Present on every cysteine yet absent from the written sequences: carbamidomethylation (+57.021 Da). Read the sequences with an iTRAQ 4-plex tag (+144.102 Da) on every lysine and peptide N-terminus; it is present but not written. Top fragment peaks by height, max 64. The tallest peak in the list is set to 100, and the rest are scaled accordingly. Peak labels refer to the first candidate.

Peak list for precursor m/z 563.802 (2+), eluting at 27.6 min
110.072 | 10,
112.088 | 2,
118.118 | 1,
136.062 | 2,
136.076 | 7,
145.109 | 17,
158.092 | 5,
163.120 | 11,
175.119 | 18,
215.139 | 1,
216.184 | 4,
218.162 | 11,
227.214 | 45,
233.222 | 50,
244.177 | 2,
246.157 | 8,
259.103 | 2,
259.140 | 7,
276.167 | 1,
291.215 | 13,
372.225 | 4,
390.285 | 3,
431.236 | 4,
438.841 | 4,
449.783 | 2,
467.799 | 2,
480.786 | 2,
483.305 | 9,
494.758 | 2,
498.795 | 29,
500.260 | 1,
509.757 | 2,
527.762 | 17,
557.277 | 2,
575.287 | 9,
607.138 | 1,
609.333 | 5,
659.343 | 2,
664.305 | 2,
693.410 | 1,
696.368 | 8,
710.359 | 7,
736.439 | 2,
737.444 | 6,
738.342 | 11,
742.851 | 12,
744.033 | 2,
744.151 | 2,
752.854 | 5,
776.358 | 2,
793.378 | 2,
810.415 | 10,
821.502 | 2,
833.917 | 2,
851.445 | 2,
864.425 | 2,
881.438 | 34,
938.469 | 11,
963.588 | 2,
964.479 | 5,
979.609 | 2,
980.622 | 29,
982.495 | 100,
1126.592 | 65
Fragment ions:
| m/z | ion |
|---|---|
| 112.088 | imm R-NH3 |
| 136.076 | imm Y |
| 145.109 | whole tag |
| 158.092 | y1-NH3 |
| 175.119 | y1 |
| 218.162 | a1 |
| 246.157 | b1 |
| 259.103 | internal NSG |
| 259.140 | y2-NH3 |
| 276.167 | y2 |
| 372.225 | y3-NH3 |
| 431.236 | b3 |
| 500.260 | b4-H2O |
| 557.277 | b5-H2O |
| 575.287 | b5 |
| 609.333 | y5 |
| 696.368 | y6 |
| 710.359 | a6 |
| 738.342 | b6 |
| 793.378 | y7-NH3 |
| 810.415 | y7 |
| 851.445 | b7 |
| 864.425 | y8-NH3 |
| 881.438 | y8 |
| 1126.592 | p |
Match: TANSGYLTR
Probability: 99%
Explained intensity: 38%; Bond coverage: 8 of 8; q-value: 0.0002; From protein: DNA-directed RNA polymerase subunit beta' (rpoC, Q5F5R6); Location: 792-800; Taxon: Neisseria gonorrhoeae; Precursor neutral mass: 1125.589 Da; Stretches of unproven order: none

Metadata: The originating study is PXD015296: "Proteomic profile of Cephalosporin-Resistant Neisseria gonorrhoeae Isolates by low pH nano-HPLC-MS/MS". Species: Neisseria gonorrhoeae. Recorded for this sample: material: cells; medium: GC agar; time: 20 h growth; extract: whole-cell lysate, tryptic peptides; itraq channels: reference strain ATCC 49226 (114) and three cephalosporin-resistant clinical isolates (115, 116, 117). Protease used: trypsin. Tandem mass spectra were obtained on Q Exactive.